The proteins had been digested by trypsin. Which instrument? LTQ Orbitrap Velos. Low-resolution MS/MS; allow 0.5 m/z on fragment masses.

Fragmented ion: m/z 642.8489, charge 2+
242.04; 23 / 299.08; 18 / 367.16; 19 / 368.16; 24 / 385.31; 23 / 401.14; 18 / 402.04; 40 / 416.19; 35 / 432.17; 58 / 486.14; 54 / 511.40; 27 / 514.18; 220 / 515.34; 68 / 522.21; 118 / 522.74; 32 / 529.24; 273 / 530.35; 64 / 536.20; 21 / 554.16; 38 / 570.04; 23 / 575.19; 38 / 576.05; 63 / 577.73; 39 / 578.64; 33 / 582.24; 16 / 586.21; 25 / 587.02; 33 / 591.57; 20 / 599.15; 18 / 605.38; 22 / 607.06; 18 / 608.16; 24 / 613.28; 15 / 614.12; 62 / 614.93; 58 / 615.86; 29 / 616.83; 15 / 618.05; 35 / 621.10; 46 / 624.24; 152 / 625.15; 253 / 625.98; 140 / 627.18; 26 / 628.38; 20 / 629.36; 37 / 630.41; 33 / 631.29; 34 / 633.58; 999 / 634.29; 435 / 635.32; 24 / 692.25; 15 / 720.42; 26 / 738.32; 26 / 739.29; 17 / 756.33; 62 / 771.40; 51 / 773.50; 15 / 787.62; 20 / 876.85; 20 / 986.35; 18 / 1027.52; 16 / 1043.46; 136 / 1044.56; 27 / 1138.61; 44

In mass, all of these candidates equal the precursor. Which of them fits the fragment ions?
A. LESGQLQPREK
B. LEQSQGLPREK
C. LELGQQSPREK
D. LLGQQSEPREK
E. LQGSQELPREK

Answer E: LQGSQELPREK.

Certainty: almost certain
Peak annotations: 432.17 [y3], 529.24 [y4], 771.40 [y6], 1043.46 [y9], 522.21 [y9++], 586.21 [y10++], 242.04 [b2], 299.08 [b3], 514.18 [b5], 756.33 [b7], 1138.61 [b10], 624.24 [y5-H2O], 368.16 [b4-H2O], 625.15 [b6-H2O], 738.32 [b7-H2O], 633.58 [prec-H2O++], 515.34 [b5 M+1], 530.35 [y4 M+1], 1044.56 [y9 M+1]